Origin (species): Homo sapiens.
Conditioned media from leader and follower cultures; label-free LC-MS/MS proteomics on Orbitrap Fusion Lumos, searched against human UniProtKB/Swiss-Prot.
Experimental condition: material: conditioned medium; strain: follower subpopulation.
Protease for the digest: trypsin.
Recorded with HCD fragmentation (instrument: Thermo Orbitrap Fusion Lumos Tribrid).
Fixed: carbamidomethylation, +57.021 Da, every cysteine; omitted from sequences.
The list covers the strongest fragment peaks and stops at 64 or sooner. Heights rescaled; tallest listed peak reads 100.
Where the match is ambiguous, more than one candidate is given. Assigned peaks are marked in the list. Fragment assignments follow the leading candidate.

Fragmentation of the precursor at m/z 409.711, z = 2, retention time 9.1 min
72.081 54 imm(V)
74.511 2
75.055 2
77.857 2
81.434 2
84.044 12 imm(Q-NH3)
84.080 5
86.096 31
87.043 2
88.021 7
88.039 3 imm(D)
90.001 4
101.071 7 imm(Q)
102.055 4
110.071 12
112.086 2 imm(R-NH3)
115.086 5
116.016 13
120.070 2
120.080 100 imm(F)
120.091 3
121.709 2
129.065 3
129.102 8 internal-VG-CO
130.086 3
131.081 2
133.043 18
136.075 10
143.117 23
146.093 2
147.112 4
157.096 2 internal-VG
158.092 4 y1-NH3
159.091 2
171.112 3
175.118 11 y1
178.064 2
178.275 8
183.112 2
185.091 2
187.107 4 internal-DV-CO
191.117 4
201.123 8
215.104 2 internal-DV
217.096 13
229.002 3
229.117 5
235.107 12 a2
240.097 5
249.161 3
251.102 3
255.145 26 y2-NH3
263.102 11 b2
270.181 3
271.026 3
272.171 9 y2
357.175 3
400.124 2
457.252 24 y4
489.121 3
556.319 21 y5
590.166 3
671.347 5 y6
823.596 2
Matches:
  FDVGQPR - very high
Elemental formula: C36H55N11O11
Backbone bonds with an ion: 5 of 6
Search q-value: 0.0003
From protein: Cation-independent mannose-6-phosphate receptor (IGF2R, P11717)
Location: 243-249
Measured neutral mass: 817.407 Da
Cleavage: one end was not made by the enzyme